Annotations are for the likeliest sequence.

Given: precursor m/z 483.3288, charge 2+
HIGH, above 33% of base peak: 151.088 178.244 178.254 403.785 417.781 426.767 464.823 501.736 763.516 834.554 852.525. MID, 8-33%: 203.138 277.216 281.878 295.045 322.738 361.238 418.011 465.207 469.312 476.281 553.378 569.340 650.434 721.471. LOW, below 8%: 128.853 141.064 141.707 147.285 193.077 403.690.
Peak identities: {"y(2)": 203.138, "b(8)++": 417.781, "b(5)": 553.378, "b(6)": 650.434, "b(7)": 763.516, "b(8)": 834.554}
Peptide call: LVRALPLAL
P(correct): 0.70
Runners-up: LPRLGLLAL 0.20; LLRPVALAL 0.05
More than one peptide fits the precursor and some of the fragments.
Neutral mass: 964.643 Da

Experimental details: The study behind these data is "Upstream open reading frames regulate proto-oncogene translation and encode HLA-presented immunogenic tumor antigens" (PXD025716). The sample comes from Homo sapiens. Conditions of this sample: material: CD34-enriched hematopoietic progenitor cells from mobilized blood; clinical group: benign (no hematological malignancy); extract: HLA class I peptides (W6/32 immunoaffinity); method: nano-LC-MS/MS, Orbitrap Fusion Lumos, CID, positive. The analysis was done without digesting the sample with a protease. Frag. method: CID.